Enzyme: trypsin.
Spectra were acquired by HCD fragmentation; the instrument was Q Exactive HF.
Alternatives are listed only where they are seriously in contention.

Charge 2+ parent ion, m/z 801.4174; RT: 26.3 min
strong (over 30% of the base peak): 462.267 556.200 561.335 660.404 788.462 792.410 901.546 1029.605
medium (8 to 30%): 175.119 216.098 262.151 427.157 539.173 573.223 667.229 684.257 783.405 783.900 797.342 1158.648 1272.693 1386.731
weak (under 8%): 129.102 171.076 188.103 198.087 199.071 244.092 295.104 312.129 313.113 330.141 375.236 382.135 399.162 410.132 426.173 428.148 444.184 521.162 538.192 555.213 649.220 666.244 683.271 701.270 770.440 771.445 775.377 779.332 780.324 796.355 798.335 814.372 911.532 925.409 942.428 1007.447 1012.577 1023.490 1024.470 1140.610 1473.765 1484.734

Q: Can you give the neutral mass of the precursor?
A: It comes to 1600.820 Da, via (m/z − 1.00728) × 2.

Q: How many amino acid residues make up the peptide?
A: It contains 14 residues.

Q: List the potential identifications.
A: QSNNEQIQVVSISR
Match probability: 0.99

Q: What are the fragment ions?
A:
175.119 y1
188.103 a2
198.087 b2-H2O
199.071 b2-NH3
216.098 b2
244.092 int. NE
262.151 y2
312.129 b3-H2O
313.113 b3-NH3
330.141 b3
375.236 y3
426.173 b4-H2O
427.157 b4-NH3
444.184 b4
462.267 y4
555.213 b5-H2O
556.200 b5-NH3
561.335 y5
573.223 b5
660.404 y6
683.271 b6-H2O
684.257 b6-NH3
788.462 y7
792.410 precursor-H2O(2+)
796.355 b7-H2O
797.342 b7-NH3
814.372 b7
901.546 y8
925.409 b8-NH3
942.428 b8
1012.577 y9-NH3
1023.490 b9-H2O
1024.470 b9-NH3
1029.605 y9
1158.648 y10
1272.693 y11
1386.731 y12
1473.765 y13

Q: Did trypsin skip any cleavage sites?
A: None present.

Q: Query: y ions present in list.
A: y1, y2, y3, y4, y5, y6, y7, y8, y9, y10, y11, y12 and y13.

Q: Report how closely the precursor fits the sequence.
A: The m/z calculates to 801.4157, so the error is +2.1 ppm.

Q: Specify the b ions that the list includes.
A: b2, b3, b4, b5, b7 and b8.